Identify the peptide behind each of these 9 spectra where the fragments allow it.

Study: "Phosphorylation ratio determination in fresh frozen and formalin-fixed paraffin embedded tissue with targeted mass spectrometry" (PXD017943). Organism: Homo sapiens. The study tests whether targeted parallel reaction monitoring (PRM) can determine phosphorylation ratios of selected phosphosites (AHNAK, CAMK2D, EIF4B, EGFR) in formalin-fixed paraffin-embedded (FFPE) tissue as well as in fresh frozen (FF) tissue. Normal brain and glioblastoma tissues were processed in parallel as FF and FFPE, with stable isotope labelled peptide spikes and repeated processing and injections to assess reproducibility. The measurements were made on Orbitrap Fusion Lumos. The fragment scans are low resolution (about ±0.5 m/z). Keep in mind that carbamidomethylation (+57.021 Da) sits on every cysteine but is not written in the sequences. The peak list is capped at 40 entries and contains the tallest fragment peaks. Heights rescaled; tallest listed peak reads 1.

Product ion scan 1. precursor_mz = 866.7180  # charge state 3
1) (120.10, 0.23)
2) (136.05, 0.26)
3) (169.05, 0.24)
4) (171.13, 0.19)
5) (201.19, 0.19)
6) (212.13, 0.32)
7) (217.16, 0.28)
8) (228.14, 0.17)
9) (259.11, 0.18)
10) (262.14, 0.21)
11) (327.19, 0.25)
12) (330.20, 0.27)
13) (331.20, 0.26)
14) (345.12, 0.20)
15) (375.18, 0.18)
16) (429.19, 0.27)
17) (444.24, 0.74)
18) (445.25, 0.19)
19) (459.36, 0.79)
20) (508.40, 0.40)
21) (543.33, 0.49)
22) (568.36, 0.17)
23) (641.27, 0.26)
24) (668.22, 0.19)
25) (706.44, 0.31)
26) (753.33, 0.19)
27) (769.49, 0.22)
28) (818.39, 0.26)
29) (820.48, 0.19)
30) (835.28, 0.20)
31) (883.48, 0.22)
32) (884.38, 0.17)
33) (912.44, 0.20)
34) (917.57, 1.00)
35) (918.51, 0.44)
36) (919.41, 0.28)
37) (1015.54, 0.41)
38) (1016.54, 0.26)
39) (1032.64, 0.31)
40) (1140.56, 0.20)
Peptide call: TDLNPDNLQGGDDLDPNYVLS(+79.97)SR [fairly confident]; alternatively TDLNPDNLQGGDDLDPNYVLSS(+79.97)R [doubtful]
Chemical formula: C105H165N30O45P | Calculated monoisotopic mass: 2597.1283 Da | Share of listed intensity explained: 60% | Cleavages seen: 8 of 22
Interpreted peaks under the best match:
mz,ion
262.14,y2
429.19,y3
641.27,y5
1015.54,y8
508.40,y8^2+
217.16,b2
330.20,b3
444.24,b4
883.48,b8
543.33,y5-H3PO4
706.44,y6-H3PO4
820.48,y7-H3PO4
917.57,y8-H3PO4
459.36,y8-H3PO4^2+
1032.64,y9-H3PO4
753.33,b7-NH3
136.05,Y immonium
445.25,b4 M+1
1016.54,y8 M+1

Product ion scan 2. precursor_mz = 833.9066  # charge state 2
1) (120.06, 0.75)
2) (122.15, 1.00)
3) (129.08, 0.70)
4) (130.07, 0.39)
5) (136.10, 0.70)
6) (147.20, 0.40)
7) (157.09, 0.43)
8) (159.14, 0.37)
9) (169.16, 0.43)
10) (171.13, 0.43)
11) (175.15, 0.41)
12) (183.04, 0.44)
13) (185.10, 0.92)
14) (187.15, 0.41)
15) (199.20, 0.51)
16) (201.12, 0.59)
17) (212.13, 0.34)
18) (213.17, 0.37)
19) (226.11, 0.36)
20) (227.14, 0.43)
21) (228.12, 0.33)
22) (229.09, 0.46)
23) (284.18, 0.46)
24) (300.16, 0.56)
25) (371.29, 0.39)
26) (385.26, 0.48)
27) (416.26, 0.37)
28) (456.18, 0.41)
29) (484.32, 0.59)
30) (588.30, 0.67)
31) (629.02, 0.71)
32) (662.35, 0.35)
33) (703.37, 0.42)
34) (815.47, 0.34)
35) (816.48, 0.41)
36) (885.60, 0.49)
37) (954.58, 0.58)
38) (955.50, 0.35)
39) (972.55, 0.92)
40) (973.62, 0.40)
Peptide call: LAVEALSS(+79.97)LDGDLAGR [tentative]; alternatively LAVEALS(+79.97)SLDGDLAGR [tentative]
Interpreted peaks under the best match:
mz,ion
175.15,y1
416.26,y4
588.30,y6
703.37,y7
816.48,y8
185.10,b2
284.18,b3
484.32,b5
972.55,y10-H3PO4
157.09,a2
973.62,y10-H3PO4 M+1

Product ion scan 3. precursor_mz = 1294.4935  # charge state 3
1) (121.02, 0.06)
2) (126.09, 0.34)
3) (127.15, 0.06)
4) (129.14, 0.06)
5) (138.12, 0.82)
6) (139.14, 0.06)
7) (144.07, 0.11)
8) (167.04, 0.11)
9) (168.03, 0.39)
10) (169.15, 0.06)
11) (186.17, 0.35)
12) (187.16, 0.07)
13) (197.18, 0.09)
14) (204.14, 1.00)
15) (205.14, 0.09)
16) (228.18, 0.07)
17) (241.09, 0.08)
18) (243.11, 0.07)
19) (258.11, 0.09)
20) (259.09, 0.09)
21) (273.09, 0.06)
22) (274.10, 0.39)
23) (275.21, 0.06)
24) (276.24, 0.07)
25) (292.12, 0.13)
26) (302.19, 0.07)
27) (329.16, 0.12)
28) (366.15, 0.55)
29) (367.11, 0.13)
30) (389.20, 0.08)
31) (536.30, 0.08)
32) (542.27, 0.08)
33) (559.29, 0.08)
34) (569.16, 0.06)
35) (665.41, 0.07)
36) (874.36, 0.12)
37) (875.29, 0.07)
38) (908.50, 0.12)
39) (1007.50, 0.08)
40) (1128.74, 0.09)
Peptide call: unassigned

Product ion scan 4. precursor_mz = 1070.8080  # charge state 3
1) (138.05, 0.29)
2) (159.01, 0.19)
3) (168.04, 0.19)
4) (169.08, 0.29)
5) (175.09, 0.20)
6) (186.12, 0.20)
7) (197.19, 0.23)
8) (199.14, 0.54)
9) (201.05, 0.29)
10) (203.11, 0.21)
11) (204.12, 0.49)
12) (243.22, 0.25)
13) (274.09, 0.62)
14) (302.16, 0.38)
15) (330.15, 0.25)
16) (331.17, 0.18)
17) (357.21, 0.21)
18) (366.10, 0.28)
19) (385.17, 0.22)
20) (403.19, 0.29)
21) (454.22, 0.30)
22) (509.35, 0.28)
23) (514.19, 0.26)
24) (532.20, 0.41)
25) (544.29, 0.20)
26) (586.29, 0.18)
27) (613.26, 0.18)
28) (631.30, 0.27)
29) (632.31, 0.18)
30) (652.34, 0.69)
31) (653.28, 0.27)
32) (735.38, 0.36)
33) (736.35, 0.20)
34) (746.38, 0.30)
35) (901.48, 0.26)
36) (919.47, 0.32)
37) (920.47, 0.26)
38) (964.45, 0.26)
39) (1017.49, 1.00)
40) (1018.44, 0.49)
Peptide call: unidentified

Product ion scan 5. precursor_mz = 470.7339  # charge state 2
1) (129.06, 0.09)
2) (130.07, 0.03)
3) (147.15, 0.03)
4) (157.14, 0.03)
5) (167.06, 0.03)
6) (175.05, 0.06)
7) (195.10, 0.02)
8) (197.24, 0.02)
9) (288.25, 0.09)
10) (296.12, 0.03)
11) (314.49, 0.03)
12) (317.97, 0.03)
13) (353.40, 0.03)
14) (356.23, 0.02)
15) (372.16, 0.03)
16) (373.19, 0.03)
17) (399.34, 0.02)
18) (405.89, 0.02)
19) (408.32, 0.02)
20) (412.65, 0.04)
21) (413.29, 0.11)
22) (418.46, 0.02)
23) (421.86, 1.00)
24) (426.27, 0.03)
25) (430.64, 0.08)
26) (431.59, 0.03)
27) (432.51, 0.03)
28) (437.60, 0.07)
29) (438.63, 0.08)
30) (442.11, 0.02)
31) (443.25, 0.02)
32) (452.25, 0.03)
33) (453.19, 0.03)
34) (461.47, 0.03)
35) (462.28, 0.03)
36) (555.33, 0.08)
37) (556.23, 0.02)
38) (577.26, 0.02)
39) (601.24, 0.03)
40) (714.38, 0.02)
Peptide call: QITQS(+79.97)KR [tentative]; alternatively QIT(+79.97)QSKR [tentative]
Interpreted peaks under the best match:
mz,ion
175.05,y1
157.14,y1-H2O
372.16,y3-H3PO4
452.25,y3-H2O
601.24,y5-H3PO4
714.38,y6-H3PO4
421.86,precursor-H3PO4^2+

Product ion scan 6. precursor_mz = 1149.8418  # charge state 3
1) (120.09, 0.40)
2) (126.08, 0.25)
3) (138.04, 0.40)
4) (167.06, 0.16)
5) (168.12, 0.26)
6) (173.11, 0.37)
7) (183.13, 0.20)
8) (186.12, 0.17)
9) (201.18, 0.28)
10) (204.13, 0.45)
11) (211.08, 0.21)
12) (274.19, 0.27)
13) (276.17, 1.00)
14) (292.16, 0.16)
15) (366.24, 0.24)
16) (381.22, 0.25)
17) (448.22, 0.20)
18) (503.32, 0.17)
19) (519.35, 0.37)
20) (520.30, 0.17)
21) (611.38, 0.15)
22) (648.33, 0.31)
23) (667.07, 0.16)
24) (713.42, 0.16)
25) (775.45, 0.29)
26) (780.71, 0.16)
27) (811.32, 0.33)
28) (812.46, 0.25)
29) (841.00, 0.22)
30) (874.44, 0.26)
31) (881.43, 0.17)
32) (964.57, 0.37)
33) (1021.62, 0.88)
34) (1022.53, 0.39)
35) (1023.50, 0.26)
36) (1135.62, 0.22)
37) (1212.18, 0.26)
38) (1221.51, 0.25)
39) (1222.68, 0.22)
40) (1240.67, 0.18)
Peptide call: unidentified

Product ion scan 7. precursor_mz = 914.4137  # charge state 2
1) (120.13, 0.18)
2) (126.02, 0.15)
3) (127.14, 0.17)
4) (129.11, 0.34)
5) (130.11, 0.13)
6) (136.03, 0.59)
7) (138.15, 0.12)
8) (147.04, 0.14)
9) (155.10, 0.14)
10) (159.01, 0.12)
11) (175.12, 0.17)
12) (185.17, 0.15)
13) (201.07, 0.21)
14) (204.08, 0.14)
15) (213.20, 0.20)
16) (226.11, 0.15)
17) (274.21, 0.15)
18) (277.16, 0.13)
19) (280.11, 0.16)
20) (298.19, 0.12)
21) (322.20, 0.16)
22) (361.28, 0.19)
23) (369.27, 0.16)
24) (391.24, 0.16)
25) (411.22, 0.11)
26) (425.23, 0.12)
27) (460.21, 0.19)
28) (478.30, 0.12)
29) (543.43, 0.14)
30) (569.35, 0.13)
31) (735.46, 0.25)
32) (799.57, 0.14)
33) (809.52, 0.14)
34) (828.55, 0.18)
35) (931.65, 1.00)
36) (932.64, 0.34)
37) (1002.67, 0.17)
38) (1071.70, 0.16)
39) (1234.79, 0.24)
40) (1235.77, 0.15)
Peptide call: SAYSSYS(+79.97)APVSSSLSVR [leaning]; alternatively SAYSS(+79.97)YSAPVSSSLSVR [doubtful]; alternatively SAYS(+79.97)SYSAPVSSSLSVR [doubtful]
Interpreted peaks under the best match:
mz,ion
175.12,y1
274.21,y2
361.28,y3
735.46,y7
931.65,y9
1002.67,y10
159.01,b2
322.20,b3
543.43,y5-H2O
1071.70,y11-H3PO4
1234.79,y12-H3PO4
391.24,b4-H2O
478.30,b5-H2O
136.03,Y immonium
932.64,y9 M+1
1235.77,y12-H3PO4 M+1

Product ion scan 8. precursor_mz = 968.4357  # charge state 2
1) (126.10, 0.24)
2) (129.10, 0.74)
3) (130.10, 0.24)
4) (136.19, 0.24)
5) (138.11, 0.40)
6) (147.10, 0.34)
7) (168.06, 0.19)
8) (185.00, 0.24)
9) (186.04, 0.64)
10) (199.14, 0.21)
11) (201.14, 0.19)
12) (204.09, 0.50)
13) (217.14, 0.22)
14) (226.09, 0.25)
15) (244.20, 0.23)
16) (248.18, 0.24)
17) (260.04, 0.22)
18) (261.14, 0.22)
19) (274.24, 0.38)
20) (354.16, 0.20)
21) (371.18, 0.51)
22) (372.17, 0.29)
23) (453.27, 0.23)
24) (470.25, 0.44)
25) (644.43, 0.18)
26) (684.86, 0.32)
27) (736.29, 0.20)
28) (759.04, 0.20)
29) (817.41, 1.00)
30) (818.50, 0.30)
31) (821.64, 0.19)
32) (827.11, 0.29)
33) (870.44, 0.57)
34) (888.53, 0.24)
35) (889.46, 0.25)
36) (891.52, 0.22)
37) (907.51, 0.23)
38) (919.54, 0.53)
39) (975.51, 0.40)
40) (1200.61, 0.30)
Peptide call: NAGQVVS(+79.97)PQSAPACVENK [confident]
Chemical formula: C76H127N24O31PS | Calculated monoisotopic mass: 1934.8557 Da | Share of listed intensity explained: 60% | Cleavages seen: 9 of 17
Interpreted peaks:
mz,ion
147.10,y1
261.14,y2
817.41,y7
888.53,y8
975.51,y9
1200.61,y11
186.04,b2
371.18,b4
470.25,b5
736.29,b7
129.10,y1-H2O
244.20,y2-NH3
870.44,y8-H2O
827.11,y16-H3PO4^2+
168.06,b2-H2O
226.09,b3-NH3
354.16,b4-NH3
453.27,b5-NH3
919.54,precursor-H3PO4^2+
818.50,y7 M+1

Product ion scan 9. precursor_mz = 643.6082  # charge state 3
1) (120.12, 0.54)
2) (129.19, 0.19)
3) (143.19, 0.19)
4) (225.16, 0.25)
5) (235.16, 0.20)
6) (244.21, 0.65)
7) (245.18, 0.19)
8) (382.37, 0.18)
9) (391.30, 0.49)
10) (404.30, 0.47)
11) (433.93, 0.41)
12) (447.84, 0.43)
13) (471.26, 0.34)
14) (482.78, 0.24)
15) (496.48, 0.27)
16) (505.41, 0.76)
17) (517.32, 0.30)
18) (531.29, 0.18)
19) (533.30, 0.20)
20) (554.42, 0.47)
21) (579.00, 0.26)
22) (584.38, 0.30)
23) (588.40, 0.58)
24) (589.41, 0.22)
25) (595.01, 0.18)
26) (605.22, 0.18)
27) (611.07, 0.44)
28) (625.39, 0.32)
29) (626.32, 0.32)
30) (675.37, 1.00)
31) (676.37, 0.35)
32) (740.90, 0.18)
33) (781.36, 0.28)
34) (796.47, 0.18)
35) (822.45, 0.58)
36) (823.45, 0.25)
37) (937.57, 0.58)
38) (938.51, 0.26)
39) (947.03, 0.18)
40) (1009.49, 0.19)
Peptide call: S(+79.97)HKDDSELDFSALCPK [tentative]; alternatively SHKDDS(+79.97)ELDFSALCPK [tentative]
Interpreted peaks under the best match:
mz,ion
244.21,y2
404.30,y3
517.32,y4
588.40,y5
675.37,y6
822.45,y7
937.57,y8
554.42,b9^2+
595.01,b15^3+
129.19,y1-H2O
531.29,b4-NH3
781.36,b7-H3PO4
391.30,b7-H3PO4^2+
1009.49,b9-H3PO4
505.41,b9-H3PO4^2+
579.00,b10-H3PO4^2+
447.84,b8-H3PO4^2+ or b11^3+
611.07,precursor-H3PO4^3+
120.12,F immonium
589.41,y5 M+1
676.37,y6 M+1
823.45,y7 M+1
938.51,y8 M+1